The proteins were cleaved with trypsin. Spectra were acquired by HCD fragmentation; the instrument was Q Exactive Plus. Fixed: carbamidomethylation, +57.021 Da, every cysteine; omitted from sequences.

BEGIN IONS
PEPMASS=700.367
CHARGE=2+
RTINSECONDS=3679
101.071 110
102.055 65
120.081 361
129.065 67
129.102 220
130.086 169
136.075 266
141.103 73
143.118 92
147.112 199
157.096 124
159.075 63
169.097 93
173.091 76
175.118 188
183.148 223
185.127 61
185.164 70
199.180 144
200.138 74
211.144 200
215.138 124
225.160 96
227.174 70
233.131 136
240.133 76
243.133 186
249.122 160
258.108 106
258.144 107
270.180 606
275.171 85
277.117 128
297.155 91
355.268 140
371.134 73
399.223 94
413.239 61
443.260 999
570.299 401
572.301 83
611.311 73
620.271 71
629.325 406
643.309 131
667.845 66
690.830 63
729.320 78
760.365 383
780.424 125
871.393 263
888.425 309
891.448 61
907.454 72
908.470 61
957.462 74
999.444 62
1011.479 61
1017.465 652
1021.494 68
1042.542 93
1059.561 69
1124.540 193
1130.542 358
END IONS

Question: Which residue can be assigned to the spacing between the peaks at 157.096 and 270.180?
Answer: The peaks are 113.084 apart, matching leucine or isoleucine (L/I) with residue mass 113.084.

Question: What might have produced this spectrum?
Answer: VGIIEQMGEPAQK - near certain, 99%

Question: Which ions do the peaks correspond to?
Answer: imm. Q at 101.07, imm. E at 102.06, a2 at 129.10, y1-NH3 at 130.09, int. PA-CO at 141.10, y1 at 147.11, b2 at 157.10, int. PA at 169.10, int. II-CO at 199.18, int. IE-CO at 215.14, int. II at 227.17, int. IE at 243.13, int. EQ at 258.11, y2-NH3 at 258.14, b3 at 270.18, y2 at 275.17, int. PAQ at 297.16, int. GIIE at 413.24, y4 at 443.26, y5 at 572.30, y6-H2O at 611.31, y6 at 629.33, y7 at 760.37, y8-NH3 at 871.39, y8 at 888.43, b9 at 957.46, y9-H2O at 999.44, y9 at 1017.47, y10 at 1130.54

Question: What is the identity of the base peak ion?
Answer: At m/z 443.260 the ion is y4, which denotes the last 4 residues (PAQK), charge 1+.

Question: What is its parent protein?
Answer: LAA1-like C-terminal TPR repeats domain-containing protein (Mp_4g20870, A0AAF6BC48), residues 359 to 371 (not unique: other genes encoding it, 1).